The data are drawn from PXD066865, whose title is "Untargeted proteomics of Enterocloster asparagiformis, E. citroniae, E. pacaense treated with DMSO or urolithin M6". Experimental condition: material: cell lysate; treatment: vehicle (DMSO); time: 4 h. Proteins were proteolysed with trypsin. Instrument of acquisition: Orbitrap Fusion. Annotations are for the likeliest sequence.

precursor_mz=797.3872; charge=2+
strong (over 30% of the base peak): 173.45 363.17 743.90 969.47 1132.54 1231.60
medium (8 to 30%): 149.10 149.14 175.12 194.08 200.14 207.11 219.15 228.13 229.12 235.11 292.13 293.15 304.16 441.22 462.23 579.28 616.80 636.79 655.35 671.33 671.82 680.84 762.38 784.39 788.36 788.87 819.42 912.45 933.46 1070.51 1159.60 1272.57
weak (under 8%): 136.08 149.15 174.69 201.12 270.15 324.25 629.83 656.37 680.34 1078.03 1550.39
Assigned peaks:
y(1) 175.12
y(2) 304.16
y(3) 441.22
y(5) 655.35
y(6) 784.39
y(7) 912.45
y(8) 969.47
y(9) 1132.54
y(10) 1231.60
y(11)^2 680.34
b(2) 235.11
b(3) 363.17
b(4) 462.23
y(11)-H2O^2 671.33
y(11)-NH3^2 671.82
a(2) 207.11
parent-NH3^2 788.87
QV-CO internal 200.14
QV internal 228.13
YQ internal 292.13
Imm-Y 136.08
y(11)^2 M+1 680.84
Matches:
* AYQVYGQETIHER, 0.99
Modifications: none | Calculated monoisotopic mass: 1592.7583 Da | Bond coverage: 10 of 12 | Organism: Enterocloster citroniae | Observed mass: 1592.760 Da | Order not fixed by the main ion series: A1-Y2, T9-I10